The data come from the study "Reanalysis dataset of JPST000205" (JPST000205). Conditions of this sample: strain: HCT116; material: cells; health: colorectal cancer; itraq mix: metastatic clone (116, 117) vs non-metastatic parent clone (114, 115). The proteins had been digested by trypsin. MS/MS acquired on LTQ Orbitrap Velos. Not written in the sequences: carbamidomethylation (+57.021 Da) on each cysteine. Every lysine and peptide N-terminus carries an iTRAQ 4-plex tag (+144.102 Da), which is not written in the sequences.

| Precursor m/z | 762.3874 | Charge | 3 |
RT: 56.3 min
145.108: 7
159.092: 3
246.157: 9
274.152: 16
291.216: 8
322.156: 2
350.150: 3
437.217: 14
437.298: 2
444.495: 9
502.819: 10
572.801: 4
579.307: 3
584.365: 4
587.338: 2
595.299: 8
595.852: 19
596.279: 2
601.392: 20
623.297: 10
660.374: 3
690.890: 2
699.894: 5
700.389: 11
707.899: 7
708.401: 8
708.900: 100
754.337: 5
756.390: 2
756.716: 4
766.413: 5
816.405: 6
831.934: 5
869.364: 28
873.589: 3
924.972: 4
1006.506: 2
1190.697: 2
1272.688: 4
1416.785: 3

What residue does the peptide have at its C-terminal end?
Lysine (K).

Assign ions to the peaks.
| m/z | ion |
|---|---|
| 291.216 | y1 +K |
| 601.392 | y4 +PGR |
| 873.589 | y5 +K |
| 437.298 | y5++ |
| 502.819 | y6++ +M |
| 1190.697 | y8 +GE |
| 595.852 | y8++ |
| 660.374 | y9++ +E |
| 1416.785 | y10 +P |
| 708.900 | y10++ |
| 766.413 | y11++ +D |
| 831.934 | y12++ +M |
| 924.972 | y13++ +W |
| 1006.506 | y14++ +Y |
| 274.152 | b1 +E |
| 437.217 | b2 +Y |
| 623.297 | b3 +W |
| 754.337 | b4 +M |
| 869.364 | b5 +D |
| 584.365 | y4-NH3 |
| 587.338 | y8-NH3++ |
| 699.894 | y10-H2O++ |
| 700.389 | y10-NH3++ |
| 246.157 | a1 |
| 595.299 | a3 |
| 756.390 | p-H2O+++ |
| 756.716 | p-NH3+++ |
| 322.156 | internal YW-CO |
| 350.150 | internal YW |
| 816.405 | internal PEGEMK |
| 159.092 | W immonium |
| 145.108 | cleaved tag |

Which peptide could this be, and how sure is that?
EYWMDPEGEMKPGRK, firm, 99%

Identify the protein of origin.
Activated RNA polymerase II transcriptional coactivator p15 (SUB1, P53999), residues 87 to 101.